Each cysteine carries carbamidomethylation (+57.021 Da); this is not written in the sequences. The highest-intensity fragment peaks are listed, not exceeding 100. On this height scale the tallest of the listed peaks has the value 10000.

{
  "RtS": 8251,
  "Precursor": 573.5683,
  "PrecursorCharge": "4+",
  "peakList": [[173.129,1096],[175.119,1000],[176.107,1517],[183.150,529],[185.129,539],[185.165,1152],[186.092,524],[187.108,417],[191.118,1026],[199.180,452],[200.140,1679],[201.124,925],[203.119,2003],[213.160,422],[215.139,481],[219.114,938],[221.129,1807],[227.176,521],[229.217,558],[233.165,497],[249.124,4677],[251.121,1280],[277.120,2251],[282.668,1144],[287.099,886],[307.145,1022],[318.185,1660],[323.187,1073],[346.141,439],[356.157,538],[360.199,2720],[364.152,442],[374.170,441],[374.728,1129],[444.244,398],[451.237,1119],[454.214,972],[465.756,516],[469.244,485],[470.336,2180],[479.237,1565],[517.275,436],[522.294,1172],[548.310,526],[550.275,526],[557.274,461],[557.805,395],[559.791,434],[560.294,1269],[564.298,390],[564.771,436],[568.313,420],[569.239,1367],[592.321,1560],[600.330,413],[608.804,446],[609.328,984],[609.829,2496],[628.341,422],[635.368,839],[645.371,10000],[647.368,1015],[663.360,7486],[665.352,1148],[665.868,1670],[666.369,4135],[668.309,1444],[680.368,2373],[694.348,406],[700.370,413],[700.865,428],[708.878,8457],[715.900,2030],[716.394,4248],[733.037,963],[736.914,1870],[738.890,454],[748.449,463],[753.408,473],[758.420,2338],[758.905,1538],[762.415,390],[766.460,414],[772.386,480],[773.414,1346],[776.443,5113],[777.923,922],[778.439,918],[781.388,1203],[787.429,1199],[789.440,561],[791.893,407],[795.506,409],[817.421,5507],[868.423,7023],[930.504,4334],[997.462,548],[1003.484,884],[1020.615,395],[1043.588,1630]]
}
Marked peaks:
548.31	y5
645.37	y6 +P
323.19	y6^2
817.42	y8 +GD
930.50	y9 +L
465.76	y9^2
1043.59	y10 +L
522.29	y10^2
680.37	y14^2
708.88	y15^2 +G
758.42	y16^2 +V
479.24	b5
592.32	b6 +I
663.36	b7 +A
776.44	b8 +L
628.34	y6-NH3
700.37	y15-NH3^2
635.37	a7
748.45	a8
700.87	y15-NH3^2+i
Possible sequences:
* AGHNVIALVGGSTALLGDPSGRTK (confidence 0.99)
Calculated monoisotopic mass: 2290.2393 Da
Precursor mass error: +2.1 ppm
Bonds covered: 11 of 23
Source protein: Tyrosine--tRNA ligase, mitochondrial (Yars2, Q8BYL4)
Precursor neutral mass: 2290.244 Da
Stretches of unproven order: A1-V5, G11-A14, G17-D18, S20-K24

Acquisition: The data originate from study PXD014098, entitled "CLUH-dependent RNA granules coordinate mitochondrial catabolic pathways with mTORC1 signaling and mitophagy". Sample species: Mus musculus. Proteins extracted in 4% SDS, acetone precipitated, reduced/alkylated, LysC/trypsin digested, SDB-RPS StageTip desalted; Easy nLC 1000 with 50 cm C18 column, 240 min gradient, Q Exactive Plus DDA top10 HCD; MaxQuant LFQ. Conditions of this sample: material: primary hepatocytes; genotype: liver-specific Cluh knockout. Proteolysis was carried out with trypsin. Fragmentation by HCD.